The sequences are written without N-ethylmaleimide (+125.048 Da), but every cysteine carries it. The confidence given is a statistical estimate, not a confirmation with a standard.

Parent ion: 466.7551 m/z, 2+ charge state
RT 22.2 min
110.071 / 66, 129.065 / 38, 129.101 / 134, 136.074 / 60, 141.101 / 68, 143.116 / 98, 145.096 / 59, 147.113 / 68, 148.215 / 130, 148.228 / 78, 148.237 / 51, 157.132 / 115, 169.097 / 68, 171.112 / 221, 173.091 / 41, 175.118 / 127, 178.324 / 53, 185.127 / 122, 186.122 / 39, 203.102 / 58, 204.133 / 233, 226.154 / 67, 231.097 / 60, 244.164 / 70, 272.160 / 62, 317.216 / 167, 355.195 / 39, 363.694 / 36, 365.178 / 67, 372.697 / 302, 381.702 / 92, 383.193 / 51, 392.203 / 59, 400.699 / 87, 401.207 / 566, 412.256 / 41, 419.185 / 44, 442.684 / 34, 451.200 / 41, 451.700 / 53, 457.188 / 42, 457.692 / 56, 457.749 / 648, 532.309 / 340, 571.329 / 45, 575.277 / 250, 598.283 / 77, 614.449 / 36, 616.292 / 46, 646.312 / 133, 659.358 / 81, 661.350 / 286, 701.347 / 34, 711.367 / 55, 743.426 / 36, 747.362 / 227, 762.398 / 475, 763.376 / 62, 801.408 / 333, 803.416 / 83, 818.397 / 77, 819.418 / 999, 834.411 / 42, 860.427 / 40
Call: LGTQ(+0.98)SQIGK (prob. 99%)
Modifications: deamidation on Q4
Chemical formula: C39H69N11O15
Calculated monoisotopic mass: 931.4975 Da
Mass error: -1.9 ppm
Intensity explained: 59%
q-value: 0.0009
Order not shown by the fragments: S5-Q6
Peak assignments: 819.42: y8, 457.75: prec-H2O++, 762.40: y7, 532.31: y5, 801.41: y8-H2O, 372.70: y7-H2O++, 661.35: y6, 204.13: y2, 171.11: b2, 317.22: y3, 129.10: y1-H2O, 143.12: a2, 381.70: y7++, 598.28: b6-H2O, 244.16: a3, 147.11: y1, 272.16: b3, 231.10: internal TQ(+0.98), 203.10: internal TQ(+0.98)-CO, 711.37: b7-H2O, 383.19: b4-H2O, 616.29: b6, 186.12: y2-H2O

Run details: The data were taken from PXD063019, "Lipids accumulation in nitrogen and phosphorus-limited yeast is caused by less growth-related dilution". Species in the dataset: Yarrowia lipolytica and Rhodotorula toruloides. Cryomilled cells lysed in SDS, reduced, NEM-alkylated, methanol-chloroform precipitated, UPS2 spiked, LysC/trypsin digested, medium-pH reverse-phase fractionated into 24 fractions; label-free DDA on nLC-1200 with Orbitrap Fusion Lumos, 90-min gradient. Sample details: strain: IFO0880; material: cells; method: label-free data-dependent acquisition, Orbitrap Fusion Lumos. Protein cleavage by trypsin. Fragmentation was carried out by HCD.